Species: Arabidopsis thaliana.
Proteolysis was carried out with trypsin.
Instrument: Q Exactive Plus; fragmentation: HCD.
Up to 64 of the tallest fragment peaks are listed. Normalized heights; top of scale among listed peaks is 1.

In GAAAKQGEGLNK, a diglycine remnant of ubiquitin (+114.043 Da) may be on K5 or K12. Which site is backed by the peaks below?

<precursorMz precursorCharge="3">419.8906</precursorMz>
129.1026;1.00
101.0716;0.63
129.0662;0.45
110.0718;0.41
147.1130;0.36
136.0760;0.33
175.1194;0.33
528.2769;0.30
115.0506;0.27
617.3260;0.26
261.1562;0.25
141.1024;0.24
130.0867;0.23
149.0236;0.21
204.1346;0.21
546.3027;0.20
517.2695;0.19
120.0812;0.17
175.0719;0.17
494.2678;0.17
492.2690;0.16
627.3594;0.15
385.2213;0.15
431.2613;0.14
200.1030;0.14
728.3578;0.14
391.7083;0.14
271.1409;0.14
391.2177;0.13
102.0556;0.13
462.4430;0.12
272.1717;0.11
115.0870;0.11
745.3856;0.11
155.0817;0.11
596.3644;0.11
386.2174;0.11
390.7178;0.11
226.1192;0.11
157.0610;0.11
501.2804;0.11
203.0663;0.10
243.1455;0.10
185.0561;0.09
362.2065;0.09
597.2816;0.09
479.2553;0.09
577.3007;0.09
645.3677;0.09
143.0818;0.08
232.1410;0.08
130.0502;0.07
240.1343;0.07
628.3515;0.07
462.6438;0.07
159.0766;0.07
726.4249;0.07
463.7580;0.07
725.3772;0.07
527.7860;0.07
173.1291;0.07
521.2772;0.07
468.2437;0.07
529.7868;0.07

Position of the modification: K5. Written out: GAAAK[GG]QGEGLNK. Placement on K5 fits y1+ at 147.1130, y4+ at 431.2613 and y6+ at 617.3260; placement on K12 does not.

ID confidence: 99%
Marked peaks: 147.1130 = y1+ +K, 261.1562 = y2+ +N, 431.2613 = y4+ +GL, 617.3260 = y6+ +GE, 745.3856 = y7+ +Q, 494.2678 = y8++ +K[GG], 529.7868 = y9++ +A, 129.0662 = b2+ +GA, 200.1030 = b3+ +A, 271.1409 = b4+ +A, 129.1026 = y1-H2O+, 130.0867 = y1-NH3+, 243.1455 = y2-H2O+, 728.3578 = y7-NH3+, 101.0716 = a2+, 385.2213 = internal AAK[GG], 102.0556 = E immonium